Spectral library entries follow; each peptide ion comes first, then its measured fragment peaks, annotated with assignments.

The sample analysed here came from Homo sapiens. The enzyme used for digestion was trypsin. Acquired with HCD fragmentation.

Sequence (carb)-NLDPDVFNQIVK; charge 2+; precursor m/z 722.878
183.113|63, 185.092|50, 200.139|101, 201.123|44, 211.107|56,
213.087|134, 213.160|46, 215.139|62, 226.119|131, 228.134|166,
233.164|59, 239.176|74, 242.149|44, 246.181|46 [y2], 261.159|53,
263.139|78, 271.141|118 [b2], 274.122|67, 277.156|74, 279.135|65,
284.197|377, 292.132|412, 308.106|335, 312.154|95 [PDV internal], 314.208|49,
323.135|70, 326.134|43, 341.147|67, 343.162|89, 354.176|43,
360.190|66, 361.195|74, 378.204|83, 379.205|89, 386.167|67 [b3],
421.191|111, 431.270|93, 439.201|232, 459.223|43 [PDVF internal], 463.254|42,
474.281|65, 478.212|92, 530.297|253 [y9++], 563.298|51, 573.267|45 [PDVFN internal],
591.295|49, 601.371|95 [y5], 684.297|58, 701.319|72, 704.403|55,
716.389|71, 748.435|268 [y6], 814.406|99, 829.467|65, 847.502|192 [y7],
860.399|45, 960.520|130, 962.529|126 [y8], 1030.596|46, 1059.582|999 [y9],
1073.601|113, 1118.483|46, 1174.610|165 [y10], 1357.713|57
Estimated confidence: very strong

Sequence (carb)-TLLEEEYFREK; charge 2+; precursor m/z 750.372
120.081|205 [immonium F], 127.051|57, 127.087|79, 129.102|200 [y1-H2O], 130.086|33 [y1-NH3],
136.076|91 [immonium Y], 145.061|137 [b1], 147.113|70 [y1], 163.087|188, 173.128|25,
175.119|129, 187.144|229, 191.081|442, 199.180|189 [LL-CO internal], 201.123|74,
215.139|250 [LE-CO internal], 227.175|111 [LL internal], 233.165|77, 234.211|45, 240.134|999 [b2-H2O],
243.134|151 [LE internal], 258.145|334 [b2], 261.160|77, 276.170|29, 304.165|422,
328.223|32, 371.227|129 [b3], 372.182|71, 432.254|63 [y3], 475.238|68,
517.344|89, 519.255|24, 545.293|30, 579.328|116 [y4], 588.321|55,
621.804|30 [y9++], 632.365|60, 742.388|256 [y5], 743.376|80, 748.394|34,
819.431|65, 853.412|30 [y6-H2O], 854.388|64, 870.428|175, 871.430|431 [y6],
887.460|106, 888.463|124, 889.453|30, 974.492|146, 975.493|238,
982.456|55 [y7-H2O], 983.430|83, 984.416|25, 1000.276|25, 1000.470|405 [y7],
1002.442|67, 1087.559|55, 1088.577|110, 1111.514|108 [y8-H2O], 1112.486|63 [y8-NH3],
1129.515|445 [y8], 1242.598|182 [y9], 1244.595|31, 1355.663|30
Estimated confidence: very strong